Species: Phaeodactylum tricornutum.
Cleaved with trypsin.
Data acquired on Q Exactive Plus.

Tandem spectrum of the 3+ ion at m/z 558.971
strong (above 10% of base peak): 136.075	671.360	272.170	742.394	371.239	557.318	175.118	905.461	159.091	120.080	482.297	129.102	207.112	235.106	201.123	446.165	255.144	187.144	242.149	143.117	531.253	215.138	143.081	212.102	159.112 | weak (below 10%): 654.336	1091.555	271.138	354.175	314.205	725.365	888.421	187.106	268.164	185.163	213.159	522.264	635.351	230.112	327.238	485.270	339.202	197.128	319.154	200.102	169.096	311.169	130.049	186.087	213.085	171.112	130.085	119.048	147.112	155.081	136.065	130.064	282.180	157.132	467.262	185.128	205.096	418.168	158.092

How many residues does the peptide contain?
15 residues.

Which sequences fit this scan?
AAQTLVSVYANWVPR
Probability correct: 99%
Other contenders: none in contention

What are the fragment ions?
Y immonium = 136.08; b2 = 143.08; y1-NH3 = 158.09; W immonium = 159.09; internal VS-CO = 159.11; internal VS-H2O = 169.10; y1 = 175.12; internal LV-CO = 185.16; internal AN = 186.09; internal VS = 187.11; internal TL-CO = 187.14; internal VP = 197.13; internal AQ = 200.10; internal YA-CO = 207.11; internal QT-H2O = 212.10; internal LV = 213.16; internal TL = 215.14; internal QT = 230.11; internal YA = 235.11; y2-NH3 = 255.14; b3 = 271.14; y2 = 272.17; internal TLV = 314.21; b4-H2O = 354.18; y3 = 371.24; b5-H2O = 467.26; b5 = 485.27; y4 = 557.32; b7-NH3 = 654.34; y6-NH3 = 725.37; y6 = 742.39; y7 = 905.46; y9 = 1091.56

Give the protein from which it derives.
UDP-glucose 6-dehydrogenase (PTTT1_LOCUS43523, A0A8J9SGH1), residues 161 to 175.

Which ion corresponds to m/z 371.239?
m/z 371.239 = y3; the last 3 residues (VPR), charge 1+.

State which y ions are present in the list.
y1, y2, y3, y4, y6, y7 and y9.